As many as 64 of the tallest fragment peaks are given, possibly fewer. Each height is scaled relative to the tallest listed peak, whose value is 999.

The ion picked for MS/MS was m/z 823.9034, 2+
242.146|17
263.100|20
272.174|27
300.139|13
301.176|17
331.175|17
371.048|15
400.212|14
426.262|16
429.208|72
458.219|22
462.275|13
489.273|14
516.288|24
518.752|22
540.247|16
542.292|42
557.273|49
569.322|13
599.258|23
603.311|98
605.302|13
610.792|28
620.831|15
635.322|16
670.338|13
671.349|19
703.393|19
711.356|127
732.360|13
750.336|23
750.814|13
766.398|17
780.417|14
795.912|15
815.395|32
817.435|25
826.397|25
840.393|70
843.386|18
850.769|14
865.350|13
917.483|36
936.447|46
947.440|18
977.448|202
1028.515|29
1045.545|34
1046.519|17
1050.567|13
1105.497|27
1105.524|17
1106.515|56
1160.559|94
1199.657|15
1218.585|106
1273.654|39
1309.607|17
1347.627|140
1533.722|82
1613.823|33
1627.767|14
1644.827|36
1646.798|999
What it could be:
1. LWELQHEIEMYR (0.99)
Calculated mass: 1645.7923 Da
Precursor mass error: -0.0 ppm
Backbone bonds with an ion: 8 of 11
Species: Mus musculus
Measured neutral mass: 1645.792 Da
Order taken from the database: I8-M10, Y11-R12
Peak labels:
a2	272.174
b3	429.208
b4	542.292
b5	670.338
y5	711.356
precursor-NH3++	815.395
y6	840.393
b7	936.447
y7	977.448
y8	1105.497
b9-H2O	1160.559
y9	1218.585
b10	1309.607
y10	1347.627
y11	1533.722
precursor	1646.798

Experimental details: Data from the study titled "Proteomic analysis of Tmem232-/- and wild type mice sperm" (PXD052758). The sample was sourced from Mus musculus. Sample details: material: sperm from caudal epididymis; time: 8 weeks old; multiplexed genotypes: Tmem232 knockout and wild type. The protein sample was treated with trypsin for digestion. For these measurements the instrument was timsTOF Pro. Fragments with a clear isotope pattern were recalculated as singly charged ions.